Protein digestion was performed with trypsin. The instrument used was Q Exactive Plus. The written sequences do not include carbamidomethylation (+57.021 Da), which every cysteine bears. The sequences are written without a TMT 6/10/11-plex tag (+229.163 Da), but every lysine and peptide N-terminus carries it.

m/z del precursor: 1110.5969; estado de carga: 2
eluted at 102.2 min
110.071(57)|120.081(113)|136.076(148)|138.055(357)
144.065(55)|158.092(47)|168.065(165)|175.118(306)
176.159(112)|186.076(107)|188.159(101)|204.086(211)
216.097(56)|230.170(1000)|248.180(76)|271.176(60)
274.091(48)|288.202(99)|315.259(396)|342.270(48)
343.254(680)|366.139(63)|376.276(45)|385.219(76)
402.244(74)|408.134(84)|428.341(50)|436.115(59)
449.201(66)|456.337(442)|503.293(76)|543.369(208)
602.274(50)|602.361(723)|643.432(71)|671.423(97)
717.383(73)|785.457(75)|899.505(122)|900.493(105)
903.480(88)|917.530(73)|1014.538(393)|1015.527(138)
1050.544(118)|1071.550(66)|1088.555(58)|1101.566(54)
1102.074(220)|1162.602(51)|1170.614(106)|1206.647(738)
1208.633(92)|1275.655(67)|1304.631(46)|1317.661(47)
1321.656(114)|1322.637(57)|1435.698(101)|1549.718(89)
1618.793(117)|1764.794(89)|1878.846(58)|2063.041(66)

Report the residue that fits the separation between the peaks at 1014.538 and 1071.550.
The spacing comes out at 57.012. That corresponds to glycine (G), residue mass 57.021.

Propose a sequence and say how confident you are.
ILSQNNN[Deamidated]GVFSVDVTNLR
Assignment confidence: 99%

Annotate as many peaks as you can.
[(120.081, "immonium F"), (158.092, "y1-NH3"), (175.118, "y1"), (216.097, "internal SQ"), (230.170, "whole tag"), (271.176, "y2-NH3"), (288.202, "y2"), (315.259, "a1"), (343.254, "b1"), (385.219, "y3-NH3"), (402.244, "y3"), (428.341, "a2"), (449.201, "internal FSVD"), (456.337, "b2"), (503.293, "y4"), (543.369, "b3"), (602.361, "y5"), (643.432, "a4"), (671.423, "b4"), (717.383, "y6"), (785.457, "b5"), (899.505, "b6"), (903.480, "y8"), (1014.538, "b7"), (1050.544, "y9"), (1071.550, "b8"), (1101.566, "parent-H2O++"), (1102.074, "parent-NH3++"), (1170.614, "b9"), (1206.647, "y11"), (1304.631, "y12-NH3"), (1321.656, "y12"), (1435.698, "y13"), (1618.793, "b13")]

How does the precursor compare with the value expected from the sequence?
The calculated m/z is 1110.5947, so the error is +2.0 ppm.

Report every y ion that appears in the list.
y1, y2, y3, y4, y5, y6, y8, y9, y11, y12 and y13.

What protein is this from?
Polymeric immunoglobulin receptor (PIGR, A0A9L0T780), residues 398 to 415.

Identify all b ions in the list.
b1, b2, b3, b4, b5, b6, b7, b8, b9 and b13.